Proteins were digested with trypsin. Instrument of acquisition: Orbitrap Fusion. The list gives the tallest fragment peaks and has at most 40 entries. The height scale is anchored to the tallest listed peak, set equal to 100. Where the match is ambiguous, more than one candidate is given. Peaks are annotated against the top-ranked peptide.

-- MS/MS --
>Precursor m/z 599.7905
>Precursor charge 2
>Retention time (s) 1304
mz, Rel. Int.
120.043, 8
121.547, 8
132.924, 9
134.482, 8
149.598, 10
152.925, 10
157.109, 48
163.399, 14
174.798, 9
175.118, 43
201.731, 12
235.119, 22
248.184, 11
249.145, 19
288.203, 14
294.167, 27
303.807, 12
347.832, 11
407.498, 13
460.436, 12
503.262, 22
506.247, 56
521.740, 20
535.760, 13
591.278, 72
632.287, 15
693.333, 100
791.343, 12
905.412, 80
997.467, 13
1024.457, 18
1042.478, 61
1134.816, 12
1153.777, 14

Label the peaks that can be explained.
175.118: y1 +R, 288.203: y2 +L, 693.333: y6, 905.412: y8 +PD, 1042.478: y9 +H, 521.740: y9²⁺, 294.167: b2 +RH, 506.247: b4 +PD, 1024.457: b9, 157.109: y1-H2O, 632.287: b6-H2O, 591.278: parent-NH3²⁺, 235.119: int HP

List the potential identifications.
RHPDGSC(cam)TLR (0.99)

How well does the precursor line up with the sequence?
From the calculated m/z, 599.7909, an error of -0.7 ppm follows.